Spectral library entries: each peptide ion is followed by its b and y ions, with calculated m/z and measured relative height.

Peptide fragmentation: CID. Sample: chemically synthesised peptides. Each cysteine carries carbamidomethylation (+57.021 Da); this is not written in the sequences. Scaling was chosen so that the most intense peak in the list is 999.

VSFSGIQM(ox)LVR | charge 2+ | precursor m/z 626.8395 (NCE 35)
175.119 4 y1
187.108 13 b2
274.187 126 y2
331.686 4 y5^2
334.176 19 b3
387.271 85 y3
388.228 8 y6^2
416.739 10 y7^2
421.208 84 b4
460.255 75 y8^2
478.230 27 b5
533.789 999 y9^2
577.305 138 y10^2
591.314 118 b6
662.365 467 y5
719.372 61 b7
775.449 137 y6
832.471 401 y7
866.408 36 b8
919.503 353 y8
979.492 122 b9
1066.571 82 y9
1078.560 271 b10
1153.603 19 y10

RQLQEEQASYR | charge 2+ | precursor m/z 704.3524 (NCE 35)
285.167 102 b2
328.180 13 b5^2
338.182 81 y2
377.180 10 y6^2
392.701 18 b6^2
398.251 85 b3
425.214 122 y3
456.730 4 b7^2
492.249 17 b8^2
496.251 175 y4
505.731 22 y8^2
526.310 313 b4
535.765 20 b9^2
562.273 4 y9^2
617.297 101 b10^2
624.310 885 y5
626.302 28 y10^2
655.352 622 b5
753.353 775 y6
784.395 999 b6
882.395 201 y7
912.453 371 b7
983.490 453 b8
1010.454 168 y8
1070.522 494 b9
1123.538 380 y9
1233.586 556 b10
1251.596 576 y10

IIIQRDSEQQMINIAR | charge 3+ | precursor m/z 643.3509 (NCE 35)
227.175 110 b2
237.145 2 y4^2
246.156 54 y2
293.687 14 y5^2
340.259 93 b3
359.207 63 y6^2
359.240 63 y3
370.227 5 b6^2
423.237 37 y7^2
468.318 96 b4
473.283 249 y4
478.264 82 b8^2
487.266 58 y8^2
542.293 164 b9^2
551.787 94 y9^2
586.367 467 y5
595.303 58 y10^2
606.323 698 b10^2
624.419 418 b5
671.843 503 b11^2
717.408 262 y6
728.385 174 b12^2
730.867 73 y12^2
739.446 32 b6
785.406 135 b13^2
794.897 210 y13^2
841.948 196 b14^2
845.466 95 y7
851.439 999 y14^2
877.467 156 b15^2
907.981 57 y15^2
955.521 55 b8
973.525 33 y8
1083.579 68 b9
1102.567 9 y9
1189.599 7 y10
1211.638 14 b10

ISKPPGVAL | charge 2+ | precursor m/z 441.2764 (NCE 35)
132.102 50 y1
201.123 355 b2
203.139 197 y2
290.676 1 b6^2
302.207 4 y3
329.218 56 b3
340.211 18 b7^2
341.218 16 y7^2
359.229 3 y4
375.729 479 b8^2
384.734 17 y8^2
426.271 16 b4
456.282 15 y5
523.324 4 b5
553.334 271 y6
580.345 11 b6
679.414 334 b7
681.429 999 y7
750.451 226 b8
768.461 661 y8

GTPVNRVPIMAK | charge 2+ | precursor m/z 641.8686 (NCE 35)
218.150 46 y2
256.129 6 b3
313.174 4 b6^2
329.701 3 y6^2
349.190 92 y3
355.198 8 b4
411.235 8 b8^2
462.274 16 y4
464.773 13 y8^2
469.241 9 b5
514.308 12 y9^2
533.297 32 b10^2
559.327 255 y5
562.834 999 y10^2
568.816 57 b11^2
613.358 116 y11^2
625.342 91 b6
658.396 33 y6
724.410 227 b7
814.497 21 y7
821.463 12 b8
928.540 69 y8
934.547 140 b9
1027.608 20 y9
1065.587 146 b10
1124.661 44 y10
1136.625 138 b11
1225.708 1 y11

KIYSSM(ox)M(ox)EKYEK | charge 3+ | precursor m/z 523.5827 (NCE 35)
147.113 2 y1
242.186 23 b2
276.155 13 y2
284.160 13 y4^2
363.678 2 b6^2
405.250 17 b3
422.199 21 y6^2
437.196 7 b7^2
439.219 35 y3
492.282 20 b4
495.717 11 y7^2
539.233 35 y8^2
565.765 5 b9^2
567.314 25 y4
579.314 9 b5
582.749 112 y9^2
647.296 33 b10^2
664.281 878 y10^2
696.356 18 y5
711.818 193 b11^2
720.823 999 y11^2
726.349 26 b6
843.392 18 y6
873.384 7 b7
990.427 2 y7
1002.427 21 b8
1077.459 4 y8
1130.522 2 b9
1164.491 13 y9

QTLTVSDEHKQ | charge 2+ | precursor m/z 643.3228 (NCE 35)
230.114 97 b2
275.171 175 y2
343.198 63 b3
372.170 15 y6^2
412.230 231 y3
421.704 40 y7^2
444.245 55 b4
472.228 164 y8^2
506.241 6 b9^2
528.770 213 y9^2
541.273 270 y4
543.314 70 b5
570.288 234 b10^2
579.293 156 y10^2
630.346 31 b6
656.300 150 y5
743.332 999 y6
745.373 94 b7
842.400 348 y7
874.415 35 b8
943.448 410 y8
1011.474 125 b9
1056.532 313 y9
1139.569 157 b10
1157.580 12 y10